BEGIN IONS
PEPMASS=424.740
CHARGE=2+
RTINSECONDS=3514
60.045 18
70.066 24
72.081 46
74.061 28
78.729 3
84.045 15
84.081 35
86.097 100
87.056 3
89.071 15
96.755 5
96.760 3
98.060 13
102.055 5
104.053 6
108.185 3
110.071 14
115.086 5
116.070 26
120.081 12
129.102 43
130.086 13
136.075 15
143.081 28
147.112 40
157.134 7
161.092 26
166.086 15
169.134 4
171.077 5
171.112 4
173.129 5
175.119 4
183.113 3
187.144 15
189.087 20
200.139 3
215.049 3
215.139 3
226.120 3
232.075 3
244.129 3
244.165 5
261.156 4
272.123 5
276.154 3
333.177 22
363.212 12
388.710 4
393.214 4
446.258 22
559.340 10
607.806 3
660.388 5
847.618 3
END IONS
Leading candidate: STTIIGEK
Confidence: 99%
Mods: none
Monoisotopic mass: 847.4651 Da
Explained intensity: 55%
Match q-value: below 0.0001
Observed mass: 847.465 Da
Residues the ladder does not order: S1-T2
Peaks accounted for: 60.045 -> a1; 74.061 -> imm(T); 84.045 -> imm(E-H2O); 84.081 -> imm(K-NH3); 86.097 -> imm(L/I); 102.055 -> imm(E); 129.102 -> y1-H2O; 130.086 -> y1-NH3; 147.112 -> y1; 161.092 -> a2; 171.077 -> b2-H2O; 189.087 -> b2; 272.123 -> b3-H2O; 276.154 -> y2; 333.177 -> y3; 446.258 -> y4; 559.340 -> y5; 660.388 -> y6

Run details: Sample origin: Trichoplax sp. H2. The sample: material: whole animals. The digestion used trypsin. The spectra come from Q Exactive, and fragmentation was by HCD.